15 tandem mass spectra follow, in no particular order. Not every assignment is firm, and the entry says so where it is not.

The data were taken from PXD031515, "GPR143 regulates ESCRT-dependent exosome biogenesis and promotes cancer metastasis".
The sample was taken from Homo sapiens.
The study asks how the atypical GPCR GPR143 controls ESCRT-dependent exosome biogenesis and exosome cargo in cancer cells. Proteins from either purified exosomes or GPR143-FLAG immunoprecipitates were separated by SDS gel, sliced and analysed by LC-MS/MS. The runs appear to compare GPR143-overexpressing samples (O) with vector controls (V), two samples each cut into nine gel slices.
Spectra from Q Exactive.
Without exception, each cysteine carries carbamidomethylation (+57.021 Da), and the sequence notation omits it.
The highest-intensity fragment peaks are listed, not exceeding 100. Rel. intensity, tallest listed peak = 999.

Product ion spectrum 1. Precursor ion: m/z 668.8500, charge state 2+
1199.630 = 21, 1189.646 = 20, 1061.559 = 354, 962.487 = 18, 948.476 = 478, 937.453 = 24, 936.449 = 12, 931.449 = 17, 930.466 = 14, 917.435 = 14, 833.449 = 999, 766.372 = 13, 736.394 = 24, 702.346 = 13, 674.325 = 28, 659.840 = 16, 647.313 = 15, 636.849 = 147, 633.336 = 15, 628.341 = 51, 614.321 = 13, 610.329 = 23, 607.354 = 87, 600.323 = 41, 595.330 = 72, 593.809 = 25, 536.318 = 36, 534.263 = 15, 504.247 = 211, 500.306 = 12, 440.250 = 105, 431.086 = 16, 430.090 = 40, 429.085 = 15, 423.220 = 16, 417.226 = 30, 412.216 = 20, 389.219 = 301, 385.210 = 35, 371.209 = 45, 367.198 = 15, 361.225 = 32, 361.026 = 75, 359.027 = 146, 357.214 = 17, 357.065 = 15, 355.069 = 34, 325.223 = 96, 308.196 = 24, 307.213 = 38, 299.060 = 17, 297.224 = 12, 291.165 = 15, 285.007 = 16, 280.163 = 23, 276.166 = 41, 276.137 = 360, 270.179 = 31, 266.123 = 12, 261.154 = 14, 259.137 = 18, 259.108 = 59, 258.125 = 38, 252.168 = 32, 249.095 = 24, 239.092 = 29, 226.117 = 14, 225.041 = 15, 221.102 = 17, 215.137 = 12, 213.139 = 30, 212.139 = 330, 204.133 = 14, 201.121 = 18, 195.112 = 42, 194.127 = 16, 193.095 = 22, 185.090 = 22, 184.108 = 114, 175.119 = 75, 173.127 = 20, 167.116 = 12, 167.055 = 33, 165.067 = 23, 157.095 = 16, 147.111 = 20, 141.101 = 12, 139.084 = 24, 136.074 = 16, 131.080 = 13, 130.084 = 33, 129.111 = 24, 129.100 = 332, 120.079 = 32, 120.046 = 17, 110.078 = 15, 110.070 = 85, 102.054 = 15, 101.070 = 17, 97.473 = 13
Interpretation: M(+15.99)KIDPEAFITR
Estimated probability: 99%
Close rivals: none in contention
Fragment ions: 833.449: y7 | 276.137: b2 | 212.139: b2-CH4SO | 389.219: b3 | 504.247: b4 | 636.849: precursor-CH4SO++ | 440.250: b4-CH4SO | 325.223: b3-CH4SO | 607.354: y5 | 175.119: y1 | 595.330: y10++ | 259.108: b2-NH3 | 371.209: b3-H2O | 276.166: y2 | 258.125: b2-H2O | 536.318: y4 | 361.225: a3 | 120.079: imm F | 417.226: y7++ | 213.139: b2-CH4SO isotope | 129.111: imm R | 736.394: y6 | 1189.646: y10 | 259.137: y2-NH3 | 120.046: a1 | 357.214: int KID | 659.840: precursor-H2O++ | 102.054: imm E | 261.154: int FI | 215.137: int IT

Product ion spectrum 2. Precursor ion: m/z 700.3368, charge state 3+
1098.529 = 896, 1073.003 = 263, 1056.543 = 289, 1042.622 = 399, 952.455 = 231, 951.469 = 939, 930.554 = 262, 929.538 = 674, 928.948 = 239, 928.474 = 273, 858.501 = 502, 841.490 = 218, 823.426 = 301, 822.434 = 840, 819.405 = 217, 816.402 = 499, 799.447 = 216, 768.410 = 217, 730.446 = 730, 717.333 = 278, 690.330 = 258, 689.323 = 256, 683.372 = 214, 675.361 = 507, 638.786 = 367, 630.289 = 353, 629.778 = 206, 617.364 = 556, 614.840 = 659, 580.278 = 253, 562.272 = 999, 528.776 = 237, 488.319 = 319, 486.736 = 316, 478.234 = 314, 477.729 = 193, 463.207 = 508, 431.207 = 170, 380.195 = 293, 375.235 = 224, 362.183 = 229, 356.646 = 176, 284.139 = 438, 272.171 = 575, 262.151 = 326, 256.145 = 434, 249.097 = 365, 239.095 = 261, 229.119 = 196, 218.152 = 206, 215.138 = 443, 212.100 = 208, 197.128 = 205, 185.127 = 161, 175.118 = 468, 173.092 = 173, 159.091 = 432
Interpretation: ELHEAHPWFEFLVQCR at M+1
Estimated probability: 99%
Close rivals: none in contention
Fragment ions: 562.272: y4 | 951.469: y7 | 1098.529: y8 | 822.434: y6 | 463.207: y3 | 675.361: y5 | 175.118: y1 | 215.138: a2 | 159.091: imm W | 638.786: b10++ | 630.289: b10-H2O++ isotope | 823.426: y6 isotope | 380.195: b3 | 717.333: b6 | 928.474: y14++ | 580.278: b5 | 362.183: b3-H2O | 629.778: b10-H2O++ | 431.207: int PWF

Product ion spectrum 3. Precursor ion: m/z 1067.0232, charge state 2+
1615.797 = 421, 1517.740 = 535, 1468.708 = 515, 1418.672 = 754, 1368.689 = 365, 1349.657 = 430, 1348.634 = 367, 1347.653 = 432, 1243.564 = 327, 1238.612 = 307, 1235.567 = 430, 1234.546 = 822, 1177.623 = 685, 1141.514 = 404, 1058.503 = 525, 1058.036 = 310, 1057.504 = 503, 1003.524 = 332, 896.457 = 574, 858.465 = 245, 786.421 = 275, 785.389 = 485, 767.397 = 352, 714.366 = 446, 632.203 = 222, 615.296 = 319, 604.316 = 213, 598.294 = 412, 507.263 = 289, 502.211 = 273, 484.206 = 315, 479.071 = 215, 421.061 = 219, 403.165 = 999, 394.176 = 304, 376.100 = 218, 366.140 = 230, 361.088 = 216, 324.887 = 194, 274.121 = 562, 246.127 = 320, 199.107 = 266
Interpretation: TPSESIVAISECHTLLSCK at M+1
Estimated probability: 99%
Close rivals: none in contention
Fragment ions: 1234.546: y10 | 1418.672: y12 | 1517.740: y13 | 1057.504: precursor-H2O++ | 785.389: b8 | 714.366: b7 | 1347.653: y11 | 1235.567: y10 isotope | 767.397: b8-H2O | 615.296: b6 | 484.206: b5-H2O | 394.176: y3 | 507.263: y4 | 502.211: b5 | 199.107: b2 | 858.465: y7

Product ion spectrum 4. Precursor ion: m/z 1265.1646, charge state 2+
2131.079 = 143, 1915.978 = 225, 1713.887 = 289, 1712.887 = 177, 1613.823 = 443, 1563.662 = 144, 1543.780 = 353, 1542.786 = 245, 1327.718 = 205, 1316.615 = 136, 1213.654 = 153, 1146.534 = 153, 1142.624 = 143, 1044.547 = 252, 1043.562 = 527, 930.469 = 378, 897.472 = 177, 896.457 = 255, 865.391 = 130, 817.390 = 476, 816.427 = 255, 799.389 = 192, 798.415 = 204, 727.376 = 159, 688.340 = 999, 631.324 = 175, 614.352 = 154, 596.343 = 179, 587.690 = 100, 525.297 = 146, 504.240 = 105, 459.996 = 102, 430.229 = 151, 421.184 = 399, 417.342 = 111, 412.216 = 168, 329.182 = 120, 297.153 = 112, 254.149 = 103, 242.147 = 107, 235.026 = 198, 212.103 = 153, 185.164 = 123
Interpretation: SLQTLAMAVASQNAVLLEGPIGCGK at M+1
Estimated probability: 99%
Close rivals: none in contention
Fragment ions: 688.340: y7 | 1043.562: y10 | 817.390: y8 | 1613.823: y16 | 421.184: y4 | 930.469: y9 | 1543.780: y15 isotope | 1713.887: y17 isotope | 816.427: b8 | 1542.786: y15 | 1327.718: y13 | 798.415: b8-H2O | 799.389: b8-NH3 | 596.343: b6-H2O | 1712.887: y17 | 897.472: b9-H2O | 631.324: y6 | 412.216: b4-H2O | 727.376: b7-H2O | 614.352: b6 | 1213.654: y12 | 430.229: b4 | 525.297: b5-H2O | 1142.624: y11 | 329.182: b3 | 242.147: int LQ

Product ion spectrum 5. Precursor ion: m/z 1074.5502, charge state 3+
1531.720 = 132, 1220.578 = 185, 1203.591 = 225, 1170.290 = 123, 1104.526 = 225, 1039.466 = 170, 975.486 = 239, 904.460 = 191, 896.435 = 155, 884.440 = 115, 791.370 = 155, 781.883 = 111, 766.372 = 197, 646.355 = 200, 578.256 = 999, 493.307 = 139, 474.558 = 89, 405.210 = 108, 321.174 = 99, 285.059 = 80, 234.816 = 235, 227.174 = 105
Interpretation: not identified

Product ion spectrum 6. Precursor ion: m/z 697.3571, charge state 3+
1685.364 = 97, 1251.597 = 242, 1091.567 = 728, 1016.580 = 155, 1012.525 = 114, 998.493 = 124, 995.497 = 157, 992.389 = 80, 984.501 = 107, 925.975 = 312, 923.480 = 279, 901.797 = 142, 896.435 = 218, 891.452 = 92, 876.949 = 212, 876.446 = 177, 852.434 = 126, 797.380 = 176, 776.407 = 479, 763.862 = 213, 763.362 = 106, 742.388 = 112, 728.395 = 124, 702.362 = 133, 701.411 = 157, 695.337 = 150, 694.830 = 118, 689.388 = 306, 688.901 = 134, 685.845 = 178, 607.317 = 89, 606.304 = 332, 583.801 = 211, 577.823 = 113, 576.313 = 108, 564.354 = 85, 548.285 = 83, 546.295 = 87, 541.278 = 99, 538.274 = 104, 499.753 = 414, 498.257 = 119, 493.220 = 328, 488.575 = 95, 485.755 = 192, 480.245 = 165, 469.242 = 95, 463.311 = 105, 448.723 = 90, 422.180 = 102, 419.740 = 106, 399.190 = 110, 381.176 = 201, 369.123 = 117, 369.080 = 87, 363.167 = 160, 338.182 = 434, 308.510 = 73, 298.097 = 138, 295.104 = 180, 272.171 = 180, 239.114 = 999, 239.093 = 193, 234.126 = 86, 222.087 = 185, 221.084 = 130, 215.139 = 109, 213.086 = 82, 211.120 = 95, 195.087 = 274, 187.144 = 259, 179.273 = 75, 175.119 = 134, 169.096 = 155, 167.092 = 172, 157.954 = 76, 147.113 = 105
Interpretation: THVLLHHCPAFGLLASCR at M+1
Estimated probability: 99%
Close rivals: none in contention
Fragment ions: 239.114: b2 | 1091.567: y10 | 776.407: y7 | 338.182: b3 | 499.753: b8++ | 606.304: y5 | 493.220: y4 | 925.975: y16++ | 923.480: y8 | 1251.597: y11 | 763.862: y13++ isotope | 876.949: y15++ isotope | 583.801: b10++ | 685.845: b12++ | 876.446: y15++ | 701.411: b6 | 169.096: int PA | 695.337: y12++ isotope | 298.097: int HC | 175.119: y1 | 702.362: y6-NH3 | 998.493: b8 | 694.830: y12++ | 742.388: b13++ | 419.740: b7++ | 763.362: y13++ | 463.311: int HVLL | 422.180: y3 | 211.120: a2 | 607.317: y5 isotope | 546.295: y10++ | 564.354: b5 | 548.285: b9++

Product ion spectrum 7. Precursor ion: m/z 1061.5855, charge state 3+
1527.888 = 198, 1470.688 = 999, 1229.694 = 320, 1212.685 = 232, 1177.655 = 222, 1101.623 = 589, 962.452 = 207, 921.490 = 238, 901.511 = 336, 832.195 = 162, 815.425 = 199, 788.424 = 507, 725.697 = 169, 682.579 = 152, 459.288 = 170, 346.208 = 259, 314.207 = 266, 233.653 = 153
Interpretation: not identified

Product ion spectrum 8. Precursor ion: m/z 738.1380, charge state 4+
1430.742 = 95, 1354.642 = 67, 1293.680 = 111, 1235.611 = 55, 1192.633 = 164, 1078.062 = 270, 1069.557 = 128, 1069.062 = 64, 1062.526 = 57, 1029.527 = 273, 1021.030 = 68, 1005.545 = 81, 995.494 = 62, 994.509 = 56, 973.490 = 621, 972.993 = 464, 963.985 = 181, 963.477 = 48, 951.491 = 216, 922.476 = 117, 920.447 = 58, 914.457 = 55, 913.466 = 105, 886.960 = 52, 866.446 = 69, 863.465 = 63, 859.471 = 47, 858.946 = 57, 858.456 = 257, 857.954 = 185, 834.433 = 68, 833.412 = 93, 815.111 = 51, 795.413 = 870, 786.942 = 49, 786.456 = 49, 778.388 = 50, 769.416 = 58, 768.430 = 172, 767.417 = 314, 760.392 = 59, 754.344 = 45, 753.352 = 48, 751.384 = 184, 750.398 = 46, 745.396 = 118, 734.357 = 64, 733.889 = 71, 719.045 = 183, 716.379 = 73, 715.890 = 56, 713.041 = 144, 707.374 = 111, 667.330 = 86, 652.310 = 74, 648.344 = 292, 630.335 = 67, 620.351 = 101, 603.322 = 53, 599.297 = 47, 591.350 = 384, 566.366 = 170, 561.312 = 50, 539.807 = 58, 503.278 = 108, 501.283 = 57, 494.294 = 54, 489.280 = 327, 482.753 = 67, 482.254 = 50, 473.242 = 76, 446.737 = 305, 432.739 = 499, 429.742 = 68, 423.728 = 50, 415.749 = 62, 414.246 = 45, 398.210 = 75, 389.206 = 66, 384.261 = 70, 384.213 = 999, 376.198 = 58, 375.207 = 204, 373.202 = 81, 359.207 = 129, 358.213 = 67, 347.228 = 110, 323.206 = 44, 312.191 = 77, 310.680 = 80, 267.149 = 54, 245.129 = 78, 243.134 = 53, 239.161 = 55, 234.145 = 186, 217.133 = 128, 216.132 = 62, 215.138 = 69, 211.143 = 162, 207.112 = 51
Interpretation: RKESFFPLTEGNLHTIQSLCPFLSK
Estimated probability: 99%
Close rivals: none in contention
Fragment ions: 795.413: b6 | 973.490: y17++ isotope | 432.739: y7++ | 972.993: y17++ | 591.350: y5 | 767.417: a6 | 446.737: b7++ | 648.344: b5 | 1029.527: y18++ | 1078.062: y19++ | 858.456: y15++ isotope | 951.491: y8 | 234.145: y2 | 857.954: y15++ | 751.384: y6 | 719.045: y19+++ | 963.985: y17-H2O++ | 768.430: a6 isotope | 1192.633: y10 | 211.143: int PL | 217.133: int FP-CO | 1069.557: y19-NH3++ | 922.476: y16++ | 1293.680: y11 | 707.374: y12-NH3++ | 347.228: y3 | 503.278: b8++ | 913.466: y16-H2O++ | 620.351: a5 | 1430.742: y12 | 1005.545: b8 | 245.129: int FP | 312.191: int PLT | 398.210: b6++ | 733.889: precursor-NH3++++ | 215.138: int LT | 1021.030: y18-NH3++ | 630.335: b5-H2O | 358.213: int FPL | 389.206: b6-H2O++ | 734.357: y6-NH3 | 1069.062: y19-H2O++ | 216.132: y2-H2O | 760.392: b13++ | 376.198: y6++ | 501.283: b4 | 1062.526: y9-NH3 | 858.946: y15++ 2nd isotope | 715.890: y12++ | 1235.611: b10 | 494.294: y4 | 778.388: b6-NH3 | 423.728: y7-H2O++ | 414.246: b3

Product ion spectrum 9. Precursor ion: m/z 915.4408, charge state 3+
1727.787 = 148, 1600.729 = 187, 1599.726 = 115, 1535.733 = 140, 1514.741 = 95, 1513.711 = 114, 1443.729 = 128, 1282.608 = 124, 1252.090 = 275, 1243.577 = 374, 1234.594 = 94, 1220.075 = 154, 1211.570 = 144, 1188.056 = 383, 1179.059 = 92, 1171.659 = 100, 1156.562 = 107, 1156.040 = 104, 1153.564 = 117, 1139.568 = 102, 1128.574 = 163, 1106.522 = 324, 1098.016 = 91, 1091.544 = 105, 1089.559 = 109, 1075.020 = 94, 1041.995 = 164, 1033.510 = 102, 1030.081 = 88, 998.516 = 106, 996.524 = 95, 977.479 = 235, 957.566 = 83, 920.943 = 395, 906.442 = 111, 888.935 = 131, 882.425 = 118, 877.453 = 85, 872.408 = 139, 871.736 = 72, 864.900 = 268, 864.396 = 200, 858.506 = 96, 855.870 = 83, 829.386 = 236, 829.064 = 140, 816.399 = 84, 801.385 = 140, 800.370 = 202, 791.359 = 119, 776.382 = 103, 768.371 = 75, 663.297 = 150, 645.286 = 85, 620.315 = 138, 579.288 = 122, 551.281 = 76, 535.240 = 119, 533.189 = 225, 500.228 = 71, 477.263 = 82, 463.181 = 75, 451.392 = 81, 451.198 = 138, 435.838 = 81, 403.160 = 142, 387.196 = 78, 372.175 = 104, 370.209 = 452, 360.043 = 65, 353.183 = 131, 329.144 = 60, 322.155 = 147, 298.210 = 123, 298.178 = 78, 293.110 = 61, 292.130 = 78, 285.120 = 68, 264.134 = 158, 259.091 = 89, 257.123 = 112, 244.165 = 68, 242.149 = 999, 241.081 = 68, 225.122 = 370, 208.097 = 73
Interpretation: LQQYEEIIQSTEEFENALKEM(+15.99)R
Estimated probability: 99%
Close rivals: none in contention
Fragment ions: 242.149: b2 | 370.209: b3 | 920.943: y15++ | 1188.056: y19++ | 1243.577: y20-NH3++ | 225.122: b2-NH3 | 1106.522: y18++ | 1252.090: y20++ | 864.900: y14++ isotope | 977.479: y16++ | 800.370: y13++ | 864.396: y14++ | 1600.729: y13 isotope | 1041.995: y17++ | 264.134: int QY-CO | 1220.075: y20-CH4SO++ | 1727.787: y14 | 322.155: y2 | 1535.733: y13-CH4SO | 451.198: y3 | 353.183: b3-NH3 | 888.935: y15-CH4SO++ | 1282.608: y10 | 579.288: y4 | 791.359: b6 | 535.240: int YEEI | 1153.564: y9 | 1599.726: y13 | 257.123: int QQ | 1089.559: y9-CH4SO | 1156.040: y19-CH4SO++ | 372.175: int EEI | 1179.059: y19-H2O++ | 1098.016: y18-NH3++ | 259.091: int EE | 645.286: b5-NH3 | 877.453: y7 | 292.130: int QY | 387.196: y3-CH4SO | 768.371: y13-CH4SO++ | 241.081: int EE-H2O | 293.110: int YE

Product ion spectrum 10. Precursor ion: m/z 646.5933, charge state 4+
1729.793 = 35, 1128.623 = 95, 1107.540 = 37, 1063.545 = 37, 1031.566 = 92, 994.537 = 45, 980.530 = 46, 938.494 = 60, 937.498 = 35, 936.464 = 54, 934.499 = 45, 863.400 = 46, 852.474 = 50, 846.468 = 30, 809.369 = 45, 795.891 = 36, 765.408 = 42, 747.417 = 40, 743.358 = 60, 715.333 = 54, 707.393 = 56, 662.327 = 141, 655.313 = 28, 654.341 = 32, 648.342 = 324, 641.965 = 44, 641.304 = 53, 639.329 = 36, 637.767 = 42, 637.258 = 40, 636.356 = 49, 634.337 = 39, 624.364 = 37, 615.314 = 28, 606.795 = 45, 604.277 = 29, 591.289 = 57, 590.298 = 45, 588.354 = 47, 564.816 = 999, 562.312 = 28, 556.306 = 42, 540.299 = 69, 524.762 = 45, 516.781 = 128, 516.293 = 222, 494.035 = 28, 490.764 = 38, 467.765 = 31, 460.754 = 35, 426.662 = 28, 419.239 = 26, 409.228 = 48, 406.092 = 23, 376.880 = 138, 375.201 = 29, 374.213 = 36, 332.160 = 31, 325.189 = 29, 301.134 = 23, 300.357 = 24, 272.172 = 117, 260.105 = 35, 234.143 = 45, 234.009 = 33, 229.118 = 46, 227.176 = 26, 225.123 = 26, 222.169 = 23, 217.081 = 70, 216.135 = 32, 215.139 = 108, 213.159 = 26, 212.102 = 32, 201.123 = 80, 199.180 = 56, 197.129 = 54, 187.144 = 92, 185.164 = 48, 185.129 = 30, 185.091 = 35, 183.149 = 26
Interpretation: unassigned

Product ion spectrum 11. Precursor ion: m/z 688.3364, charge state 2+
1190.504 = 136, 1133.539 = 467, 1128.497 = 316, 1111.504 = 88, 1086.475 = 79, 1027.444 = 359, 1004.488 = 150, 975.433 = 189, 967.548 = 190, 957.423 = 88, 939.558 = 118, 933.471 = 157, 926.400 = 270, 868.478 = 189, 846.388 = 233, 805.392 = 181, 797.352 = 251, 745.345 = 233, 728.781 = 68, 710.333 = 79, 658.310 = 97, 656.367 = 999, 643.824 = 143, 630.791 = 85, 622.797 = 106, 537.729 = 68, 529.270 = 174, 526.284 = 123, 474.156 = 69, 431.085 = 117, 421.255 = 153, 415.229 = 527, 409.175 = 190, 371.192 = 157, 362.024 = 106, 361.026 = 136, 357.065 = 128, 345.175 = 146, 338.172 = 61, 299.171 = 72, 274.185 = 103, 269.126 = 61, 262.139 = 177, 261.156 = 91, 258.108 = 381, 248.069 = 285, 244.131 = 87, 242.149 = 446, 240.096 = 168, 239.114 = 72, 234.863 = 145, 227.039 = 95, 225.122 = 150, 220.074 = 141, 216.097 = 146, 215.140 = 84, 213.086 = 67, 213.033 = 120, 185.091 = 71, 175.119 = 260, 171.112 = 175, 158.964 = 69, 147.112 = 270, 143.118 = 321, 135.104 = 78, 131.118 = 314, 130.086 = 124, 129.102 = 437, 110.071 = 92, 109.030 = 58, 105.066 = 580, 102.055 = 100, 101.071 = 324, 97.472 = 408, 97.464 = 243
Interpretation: not identified

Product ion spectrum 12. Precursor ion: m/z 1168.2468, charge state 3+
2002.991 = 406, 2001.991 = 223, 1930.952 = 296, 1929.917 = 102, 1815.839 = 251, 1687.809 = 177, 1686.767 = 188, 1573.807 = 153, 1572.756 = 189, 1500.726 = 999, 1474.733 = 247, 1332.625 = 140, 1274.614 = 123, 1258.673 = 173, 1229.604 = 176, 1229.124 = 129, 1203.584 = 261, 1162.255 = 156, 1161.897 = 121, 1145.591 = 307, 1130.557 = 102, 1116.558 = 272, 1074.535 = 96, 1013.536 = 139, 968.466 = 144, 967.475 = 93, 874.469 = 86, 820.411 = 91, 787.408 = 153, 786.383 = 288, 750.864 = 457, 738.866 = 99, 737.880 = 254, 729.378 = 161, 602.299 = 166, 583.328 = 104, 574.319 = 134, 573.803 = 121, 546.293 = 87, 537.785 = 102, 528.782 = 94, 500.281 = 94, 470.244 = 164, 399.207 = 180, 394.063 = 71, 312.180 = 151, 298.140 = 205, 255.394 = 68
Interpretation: FREIAGSLEAALTDVLEDAPAESPYCLLASHR at M+1
Estimated probability: 99%
Close rivals: none in contention
Fragment ions: 1500.726: y13 | 750.864: y13++ | 2002.991: b19 isotope | 1145.591: b11 | 1930.952: b18 | 786.383: y14++ | 1116.558: y9 | 1203.584: y10 | 737.880: b14++ | 1815.839: y16 | 1474.733: b14 | 2001.991: b19 | 298.140: int PAE | 1686.767: y15 | 399.207: y3 | 1258.673: b12 | 602.299: y10++ | 470.244: y4 | 729.378: b14-NH3++ | 1162.255: precursor-NH3+++ | 1573.807: b15 | 787.408: b15++ | 312.180: y2 | 1332.625: y11 | 1161.897: precursor-H2O+++ | 583.328: y5 | 537.785: b10++ | 1074.535: b10 | 528.782: b10-H2O++ | 546.293: b4 | 874.469: b8

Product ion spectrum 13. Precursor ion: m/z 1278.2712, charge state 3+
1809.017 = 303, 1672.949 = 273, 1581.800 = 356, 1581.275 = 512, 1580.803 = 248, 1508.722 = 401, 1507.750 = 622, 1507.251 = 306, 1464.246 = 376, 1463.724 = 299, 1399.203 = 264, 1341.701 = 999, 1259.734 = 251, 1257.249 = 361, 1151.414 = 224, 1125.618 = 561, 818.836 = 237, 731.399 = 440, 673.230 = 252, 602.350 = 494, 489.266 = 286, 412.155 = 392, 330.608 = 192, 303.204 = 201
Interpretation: unknown

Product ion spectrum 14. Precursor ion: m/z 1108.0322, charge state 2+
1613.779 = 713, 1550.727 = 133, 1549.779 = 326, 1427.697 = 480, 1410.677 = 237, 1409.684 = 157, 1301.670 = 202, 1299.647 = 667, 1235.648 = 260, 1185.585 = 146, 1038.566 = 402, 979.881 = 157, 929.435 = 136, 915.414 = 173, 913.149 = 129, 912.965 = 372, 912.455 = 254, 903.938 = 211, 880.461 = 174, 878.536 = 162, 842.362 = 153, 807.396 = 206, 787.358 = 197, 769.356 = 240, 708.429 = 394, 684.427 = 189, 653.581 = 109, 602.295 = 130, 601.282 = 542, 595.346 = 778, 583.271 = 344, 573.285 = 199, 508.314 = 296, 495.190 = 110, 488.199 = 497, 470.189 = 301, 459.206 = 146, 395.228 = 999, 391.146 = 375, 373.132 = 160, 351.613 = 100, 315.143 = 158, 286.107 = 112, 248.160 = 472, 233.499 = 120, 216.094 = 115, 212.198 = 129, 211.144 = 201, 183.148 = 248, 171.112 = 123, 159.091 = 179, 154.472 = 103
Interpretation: TSDSPIWQNM(+15.99)CGLLSIFTK at M+1
Estimated probability: 99%
Close rivals: none in contention
Fragment ions: 395.228: y3 | 595.346: y5 | 1613.779: y13 | 1299.647: y11 | 601.282: b6 | 488.199: b5 | 1427.697: y12 | 248.160: y2 | 1038.566: y9 | 708.429: y6 | 391.146: b4 | 912.965: y15++ isotope | 583.271: b6-H2O | 1549.779: y13-CH4SO | 470.189: b5-H2O | 508.314: y4 | 1235.648: y11-CH4SO | 912.455: y15++ | 183.148: int PI-CO | 769.356: b7-H2O | 1410.677: y12-NH3 | 903.938: y15-NH3++ | 807.396: y13++ | 211.144: int PI | 573.285: a6 | 787.358: b7 | 159.091: imm W | 880.461: y15-CH4SO++ | 915.414: b8 | 878.536: y8 | 373.132: b4-H2O | 315.143: int WQ | 1409.684: y12-H2O | 1185.585: y10 | 602.295: b6 isotope | 171.112: int GL | 286.107: b3-H2O

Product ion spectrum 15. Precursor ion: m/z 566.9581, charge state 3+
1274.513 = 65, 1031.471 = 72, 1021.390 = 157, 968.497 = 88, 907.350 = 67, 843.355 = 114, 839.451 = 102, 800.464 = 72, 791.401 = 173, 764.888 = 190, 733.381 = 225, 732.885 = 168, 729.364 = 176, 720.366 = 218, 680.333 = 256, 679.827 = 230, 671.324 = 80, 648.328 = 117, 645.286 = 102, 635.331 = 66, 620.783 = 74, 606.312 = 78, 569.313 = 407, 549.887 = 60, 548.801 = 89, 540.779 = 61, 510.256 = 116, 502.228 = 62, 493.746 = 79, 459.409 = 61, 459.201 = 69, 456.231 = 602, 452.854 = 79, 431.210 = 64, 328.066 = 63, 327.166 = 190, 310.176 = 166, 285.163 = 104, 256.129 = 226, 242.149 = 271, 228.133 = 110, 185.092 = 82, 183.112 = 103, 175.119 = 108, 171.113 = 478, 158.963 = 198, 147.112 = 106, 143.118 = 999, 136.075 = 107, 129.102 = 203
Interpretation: GIAVM(+15.99)DKEGNVLGHSR
Estimated probability: 99%
Close rivals: none in contention
Fragment ions: 143.118: a2 | 456.231: y4 | 171.113: b2 | 569.313: y5 | 242.149: b3 | 680.333: y12++ isotope | 679.827: y12++ | 733.381: y14-CH4SO++ isotope | 720.366: y13-H2O++ | 764.888: y14++ | 729.364: y13++ | 732.885: y14-CH4SO++ | 510.256: y14+++ | 175.119: y1 | 285.163: y5++ | 839.451: y8 | 548.801: y10++ | 968.497: y9 | 671.324: y12-NH3++ | 606.312: y11++ | 1031.471: b10